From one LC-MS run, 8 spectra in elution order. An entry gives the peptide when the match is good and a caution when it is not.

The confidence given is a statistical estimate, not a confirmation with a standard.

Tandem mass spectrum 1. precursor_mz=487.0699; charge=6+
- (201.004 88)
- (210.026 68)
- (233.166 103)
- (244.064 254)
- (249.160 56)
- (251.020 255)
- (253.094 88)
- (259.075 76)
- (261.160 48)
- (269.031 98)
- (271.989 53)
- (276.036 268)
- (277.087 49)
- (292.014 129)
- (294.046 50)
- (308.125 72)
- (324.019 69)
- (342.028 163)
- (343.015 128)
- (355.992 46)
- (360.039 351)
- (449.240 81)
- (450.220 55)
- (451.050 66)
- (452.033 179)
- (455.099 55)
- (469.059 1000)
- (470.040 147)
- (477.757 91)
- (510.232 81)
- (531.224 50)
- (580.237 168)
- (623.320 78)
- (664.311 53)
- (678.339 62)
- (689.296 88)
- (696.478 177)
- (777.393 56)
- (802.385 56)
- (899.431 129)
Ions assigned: 449.240 y3 +HHR | 802.385 y6 +SHE | 899.431 y7 +P | 450.220 y7^2
Candidate sequences:
* NVVHDSALFPTEHDPETKPSHEHHR with an M+1 precursor (very low)

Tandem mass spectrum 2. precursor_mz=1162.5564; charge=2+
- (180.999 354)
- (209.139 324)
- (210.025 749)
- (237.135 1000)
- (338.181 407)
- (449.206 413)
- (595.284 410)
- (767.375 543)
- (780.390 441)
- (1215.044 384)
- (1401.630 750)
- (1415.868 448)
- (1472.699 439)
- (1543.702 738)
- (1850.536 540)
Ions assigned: 767.375 y6 | 1401.630 y12 | 1543.702 y14 +AA | 237.135 b2 +VH | 338.181 b3 +T | 595.284 b5 +EQ | 209.139 a2
Candidate sequences:
* VHTEQGKAASSTIMDEYVNSR with an M+1 precursor (fairly high)
Modified residues: none
Formula: C96H155N29O36S
Theoretical neutral mass: 2322.0910 Da

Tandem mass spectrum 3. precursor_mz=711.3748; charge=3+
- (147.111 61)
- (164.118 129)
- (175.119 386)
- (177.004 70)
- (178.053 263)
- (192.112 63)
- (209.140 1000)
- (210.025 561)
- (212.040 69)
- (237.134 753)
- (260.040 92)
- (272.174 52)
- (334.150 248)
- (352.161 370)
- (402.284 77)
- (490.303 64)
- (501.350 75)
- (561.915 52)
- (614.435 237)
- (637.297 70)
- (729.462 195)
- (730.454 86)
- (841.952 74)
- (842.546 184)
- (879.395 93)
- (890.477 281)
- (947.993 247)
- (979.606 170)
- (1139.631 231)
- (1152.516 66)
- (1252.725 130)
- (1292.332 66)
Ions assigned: 175.119 y1 +R | 402.284 y3 +KV | 501.350 y4 +V | 614.435 y5 +I | 729.462 y6 +D | 842.546 y7 +L | 979.606 y8 +H | 490.303 y8^2 | 1139.631 y9 +C(cam) | 1252.725 y10 +L | 841.952 y14^2 | 890.477 y15^2 +P | 947.993 y16^2 +D | 237.134 b2 +HV | 352.161 b3 +D | 637.297 b6 +PST | 879.395 b8 +NQ | 1152.516 b10 +LC(cam) | 334.150 b3-H2O | 209.140 a2
Candidate sequences:
* HVDPSTNQLC(cam)HLDIVKVR with an M+1 precursor (high)
Modified residues: carbamidomethylation on C10
Formula: C91H151N29O28S
Theoretical neutral mass: 2130.1004 Da

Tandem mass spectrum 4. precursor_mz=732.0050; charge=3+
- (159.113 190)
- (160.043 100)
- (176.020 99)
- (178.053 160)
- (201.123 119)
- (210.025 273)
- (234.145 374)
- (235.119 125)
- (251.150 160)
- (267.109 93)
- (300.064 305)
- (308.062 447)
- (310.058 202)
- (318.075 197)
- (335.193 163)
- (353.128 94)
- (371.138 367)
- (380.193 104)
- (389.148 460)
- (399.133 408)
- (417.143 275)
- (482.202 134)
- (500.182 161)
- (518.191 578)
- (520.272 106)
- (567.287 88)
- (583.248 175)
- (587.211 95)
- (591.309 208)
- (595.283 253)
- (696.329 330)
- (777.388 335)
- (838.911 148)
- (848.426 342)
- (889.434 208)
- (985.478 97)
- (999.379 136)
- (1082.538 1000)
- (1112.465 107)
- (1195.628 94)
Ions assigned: 234.145 y2 +SK | 335.193 y3 +T | 520.272 y5 +NA | 591.309 y6 +A | 777.388 y7 +W | 848.426 y8 +A | 985.478 y9 +H | 1082.538 y10 +P | 1195.628 y11 +L | 838.911 y15^2 | 889.434 y16^2 +T | 318.075 b3 +C(pyrocam)SS | 417.143 b4 +V | 518.191 b5 +T | 999.379 b9 | 1112.465 b10 +L | 380.193 y7-H2O^2 | 300.064 b3-H2O | 399.133 b4-H2O | 500.182 b5-H2O | 587.211 b6-H2O | 389.148 a4 | 201.123 int. VT | 235.119 int. PH | 251.150 int. HL | 267.109 int. EH | 482.202 int. SQEH
Candidate sequences:
* C(pyrocam)SSVTSQEHLPHAWANATSK (medium)

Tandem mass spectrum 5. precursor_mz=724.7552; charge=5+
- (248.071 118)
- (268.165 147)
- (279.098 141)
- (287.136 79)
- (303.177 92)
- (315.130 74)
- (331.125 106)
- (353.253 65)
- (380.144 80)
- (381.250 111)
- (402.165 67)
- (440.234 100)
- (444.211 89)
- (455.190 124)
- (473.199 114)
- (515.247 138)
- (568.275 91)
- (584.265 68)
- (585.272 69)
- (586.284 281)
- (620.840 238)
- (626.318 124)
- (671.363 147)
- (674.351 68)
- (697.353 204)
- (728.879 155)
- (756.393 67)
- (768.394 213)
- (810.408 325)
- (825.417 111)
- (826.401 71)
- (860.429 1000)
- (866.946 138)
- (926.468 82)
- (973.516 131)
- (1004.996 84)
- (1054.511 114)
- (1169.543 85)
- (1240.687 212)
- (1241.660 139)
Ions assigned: 303.177 y2 +QR | 440.234 y3 +H | 626.318 y4 +W | 860.429 y6 +PH | 973.516 y7 +L | 1240.687 y10 +PGL | 620.840 y10^2 | 671.363 y11^2 +T | 728.879 y12^2 +D | 810.408 y13^2 +Y | 866.946 y14^2 +I | 444.211 b5 | 515.247 b6 +A | 586.284 b7 +A | 1054.511 b12 | 1169.543 b13 +D | 585.272 b13^2 | 568.275 b7-H2O | 248.071 int. SC(cam) | 268.165 int. PGL | 279.098 int. YD | 287.136 int. GTQ | 315.130 int. DGAA | 331.125 int. SDGA | 380.144 int. YDT | 381.250 int. PGLL | 584.265 int. PGKADD
Candidate sequences:
* LSDGAAAPGKADDIAGTQSC(cam)IYDTPGLLPHWHQR with an M+1 precursor (fairly high)
Modified residues: carbamidomethylation on C20
Formula: C157H240N46O51S
Theoretical neutral mass: 3617.7321 Da

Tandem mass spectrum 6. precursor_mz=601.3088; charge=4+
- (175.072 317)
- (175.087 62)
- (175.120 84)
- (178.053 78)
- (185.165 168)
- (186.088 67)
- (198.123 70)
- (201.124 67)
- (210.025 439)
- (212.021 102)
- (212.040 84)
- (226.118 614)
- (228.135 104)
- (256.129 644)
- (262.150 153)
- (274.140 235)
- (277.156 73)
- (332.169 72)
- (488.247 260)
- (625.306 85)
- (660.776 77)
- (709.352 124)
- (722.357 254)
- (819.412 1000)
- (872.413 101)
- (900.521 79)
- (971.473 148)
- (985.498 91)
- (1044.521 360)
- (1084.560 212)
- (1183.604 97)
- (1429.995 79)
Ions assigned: 175.120 y1 +R | 262.150 y2 +S | 488.247 y4 +PE | 625.306 y5 +H | 722.357 y6 +P | 819.412 y7 +P | 1044.521 y9 +PQ | 175.072 b2 +SS | 274.140 b3 +V | 256.129 b3-H2O | 186.088 int. NA | 198.123 int. PQ-CO | 226.118 int. PQ | 228.135 int. IN | 277.156 int. LY | 332.169 int. PPH
Candidate sequences:
* SSVINAMAHALYVPQPPHPESR with an M+1 precursor (fairly high)
Modified residues: none
Formula: C106H165N31O31S
Theoretical neutral mass: 2400.2008 Da

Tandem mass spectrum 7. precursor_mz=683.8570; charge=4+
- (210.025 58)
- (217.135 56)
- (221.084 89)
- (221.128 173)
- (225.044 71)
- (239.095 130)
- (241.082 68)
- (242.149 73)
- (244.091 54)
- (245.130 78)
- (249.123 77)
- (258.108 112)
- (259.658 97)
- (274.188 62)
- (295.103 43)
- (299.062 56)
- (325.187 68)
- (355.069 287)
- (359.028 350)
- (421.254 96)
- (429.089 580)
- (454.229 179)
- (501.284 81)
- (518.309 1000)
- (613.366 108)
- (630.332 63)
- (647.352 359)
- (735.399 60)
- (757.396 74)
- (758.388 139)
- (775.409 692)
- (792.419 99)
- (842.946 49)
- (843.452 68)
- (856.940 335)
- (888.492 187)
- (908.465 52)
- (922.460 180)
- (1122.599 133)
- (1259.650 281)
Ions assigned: 274.188 y2 +VR | 421.254 y3 +F | 518.309 y4 +P | 259.658 y4^2 | 647.352 y5 +E | 775.409 y6 +Q | 888.492 y7 +I | 613.366 b5 | 1122.599 b9 | 1259.650 b10 +H | 630.332 b10^2 | 735.399 b12^2 +PI | 792.419 b13^2 +N | 856.940 b14^2 +E | 922.460 b15^2 +M | 501.284 y4-NH3 | 757.396 y6-H2O | 758.388 y6-NH3 | 217.135 int. MI-CO | 242.149 int. IQ | 244.091 int. NE | 245.130 int. MI | 258.108 int. QE | 325.187 int. PIN | 454.229 int. PINE
Candidate sequences:
* RETLLYFQAHPINEMIQEPFVR with an M+1 precursor (high)
Modified residues: none
Formula: C125H191N33O34S
Theoretical neutral mass: 2730.3952 Da

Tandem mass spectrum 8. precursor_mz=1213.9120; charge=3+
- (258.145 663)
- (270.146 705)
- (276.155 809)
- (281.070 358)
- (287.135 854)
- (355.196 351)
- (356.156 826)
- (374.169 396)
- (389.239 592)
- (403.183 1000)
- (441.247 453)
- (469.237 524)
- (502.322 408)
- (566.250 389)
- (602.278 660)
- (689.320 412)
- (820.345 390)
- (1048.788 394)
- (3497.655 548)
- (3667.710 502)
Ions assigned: 276.155 y2 +EK | 389.239 y3 +L | 502.322 y4 +L | 287.135 b3 +AQS | 374.169 b4 +S | 602.278 b6 +LD | 820.345 b8 +SM | 258.145 y2-H2O | 356.156 b4-H2O | 469.237 b5-H2O | 403.183 int. SSLD
Candidate sequences:
* AQSSLDSMSTNEEAAAETKAVEERC(cam)EAVAALLEK with an M+1 precursor (low)

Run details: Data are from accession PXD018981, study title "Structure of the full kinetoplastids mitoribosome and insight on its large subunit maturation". Species listed for the study: Leishmania tarentolae and Trypanosoma cruzi cruzi. Proteins were digested with trypsin. Fragment spectra were generated by HCD and measured on Q Exactive.